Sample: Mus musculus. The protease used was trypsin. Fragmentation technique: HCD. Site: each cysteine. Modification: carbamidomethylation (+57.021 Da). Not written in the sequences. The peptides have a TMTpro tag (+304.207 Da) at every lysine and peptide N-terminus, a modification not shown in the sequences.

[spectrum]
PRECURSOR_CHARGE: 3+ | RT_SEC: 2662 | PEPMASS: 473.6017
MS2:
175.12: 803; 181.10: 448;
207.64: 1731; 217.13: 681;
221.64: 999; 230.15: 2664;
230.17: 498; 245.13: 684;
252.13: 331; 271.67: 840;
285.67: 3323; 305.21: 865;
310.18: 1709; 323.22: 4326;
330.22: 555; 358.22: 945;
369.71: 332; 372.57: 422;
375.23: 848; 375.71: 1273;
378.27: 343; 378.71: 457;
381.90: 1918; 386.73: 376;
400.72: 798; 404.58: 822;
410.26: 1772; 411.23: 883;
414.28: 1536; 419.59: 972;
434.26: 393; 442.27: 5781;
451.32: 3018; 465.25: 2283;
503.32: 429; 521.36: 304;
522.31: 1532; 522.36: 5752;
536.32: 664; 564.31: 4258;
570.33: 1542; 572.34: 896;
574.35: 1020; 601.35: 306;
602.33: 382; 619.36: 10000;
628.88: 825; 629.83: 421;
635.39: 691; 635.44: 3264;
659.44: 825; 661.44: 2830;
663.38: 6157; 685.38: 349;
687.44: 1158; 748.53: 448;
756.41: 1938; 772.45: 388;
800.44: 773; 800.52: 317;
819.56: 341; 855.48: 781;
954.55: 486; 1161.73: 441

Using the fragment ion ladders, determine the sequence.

The precursor is at m/z 473.6017, its charge is 3+, and its neutral mass is 1417.783 Da.

The y-ion series, read from the C-terminus, with a start of 19.018 (water plus a proton):
y1 175.12: +156.10 = R
y3 375.23: +200.11 = a gap that fits L/I + S, or T + V (order open)
y4 522.31: +147.08 = F
y5 619.36: +97.05 = P
y6 756.41: +137.05 = H
y7 855.48: +99.07 = V
y8 954.55: +99.07 = V
From the last y ion up to MH+: 464.24 = C(+57.02) with the terminal +304.21

The b-ion series, read from the N-terminus, with a start of 1.007 (one proton):
b1 465.25: +464.24 = C(+57.02) with the terminal +304.21
b2 564.31: +99.06 = V
b3 663.38: +99.07 = V
b4 800.44: +137.06 = H

These singly charged ions give only part of the sequence: CVVHPF<gap 200.11>R.

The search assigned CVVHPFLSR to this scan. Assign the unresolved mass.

LS weighs 200.116, for the gap of 200.11.
Total: 1417.782 Da calculated, 1417.783 Da from the precursor.

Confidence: 0.99
Peak labels: 619.36 = y5; 663.38 = b3; 564.31 = b2; 465.25 = b1; 756.41 = y6; 310.18 = y5^2; 522.31 = y4; 305.21 = intact tag; 375.23 = y3; 175.12 = y1; 400.72 = b4^2; 855.48 = y7; 800.44 = b4; 635.39 = a3; 536.32 = a2; 954.55 = y8; 378.71 = y6^2; 772.45 = a4; 602.33 = y5-17; 369.71 = y6-18^2; 601.35 = y5-18